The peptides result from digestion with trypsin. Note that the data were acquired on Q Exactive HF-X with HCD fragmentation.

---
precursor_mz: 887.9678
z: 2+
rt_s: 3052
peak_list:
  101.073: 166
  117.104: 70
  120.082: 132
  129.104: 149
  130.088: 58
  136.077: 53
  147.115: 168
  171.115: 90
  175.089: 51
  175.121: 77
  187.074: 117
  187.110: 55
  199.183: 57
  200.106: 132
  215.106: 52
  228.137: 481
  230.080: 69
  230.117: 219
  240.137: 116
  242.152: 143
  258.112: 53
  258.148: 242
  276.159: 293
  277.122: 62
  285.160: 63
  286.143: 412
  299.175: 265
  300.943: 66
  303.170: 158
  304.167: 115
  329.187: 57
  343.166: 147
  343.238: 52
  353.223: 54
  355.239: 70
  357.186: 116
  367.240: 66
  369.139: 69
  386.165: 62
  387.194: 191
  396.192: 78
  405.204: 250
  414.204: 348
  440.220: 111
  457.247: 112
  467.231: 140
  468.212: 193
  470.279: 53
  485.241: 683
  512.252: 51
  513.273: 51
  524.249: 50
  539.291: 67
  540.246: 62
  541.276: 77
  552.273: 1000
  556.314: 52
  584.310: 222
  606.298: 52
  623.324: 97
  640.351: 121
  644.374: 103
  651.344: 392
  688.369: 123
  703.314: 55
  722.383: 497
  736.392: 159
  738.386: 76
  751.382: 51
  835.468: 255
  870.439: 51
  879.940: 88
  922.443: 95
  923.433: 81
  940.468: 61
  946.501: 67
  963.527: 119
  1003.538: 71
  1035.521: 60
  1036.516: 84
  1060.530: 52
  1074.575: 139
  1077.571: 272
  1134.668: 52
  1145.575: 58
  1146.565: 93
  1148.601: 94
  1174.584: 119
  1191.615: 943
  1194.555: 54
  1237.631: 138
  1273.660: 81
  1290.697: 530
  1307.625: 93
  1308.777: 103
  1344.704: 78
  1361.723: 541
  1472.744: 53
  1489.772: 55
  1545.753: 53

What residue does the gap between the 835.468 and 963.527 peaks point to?
Observed difference: 128.059. Matching residue: glutamine (Q). Residue mass: 128.059.

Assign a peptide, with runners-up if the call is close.
ADVQAVNNQLAVFEEK
How sure: 0.99

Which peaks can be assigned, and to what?
101.073	imm(Q)
120.082	imm(F)
129.104	y1-H2O+
130.088	y1-NH3+
147.115	y1+
171.115	internal AV
187.074	b2+
187.110	internal DV-CO
200.106	internal QA
215.106	internal DV
228.137	internal VQ
242.152	internal QL
258.148	a3+
276.159	y2+
277.122	internal FE
285.160	internal AVN
286.143	b3+
299.175	internal VQA
343.166	internal DVQ
387.194	y3-H2O+
396.192	b4-H2O+
405.204	y3+
414.204	b4+
457.247	a5+
467.231	b5-H2O+
468.212	b5-NH3+
485.241	b5+
539.291	y9++
552.273	y4+
556.314	a6+
584.310	b6+
651.344	y5+
722.383	y6+
736.392	y13-H2O++
835.468	y7+
922.443	b9-H2O+
923.433	b9-NH3+
940.468	b9+
946.501	y8-NH3+
963.527	y8+
1036.516	b10-NH3+
1077.571	y9+
1174.584	y10-NH3+
1191.615	y10+
1273.660	y11-NH3+
1344.704	y12-NH3+
1361.723	y12+
1472.744	y13-NH3+
1489.772	y13+

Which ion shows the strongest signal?
Identity of m/z 552.273: y4+ - the last 4 residues (FEEK), charge 1+.

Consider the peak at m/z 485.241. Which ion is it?
m/z: 485.241 | Ion: b5+ | Description: the first 5 residues (ADVQA), charge 1+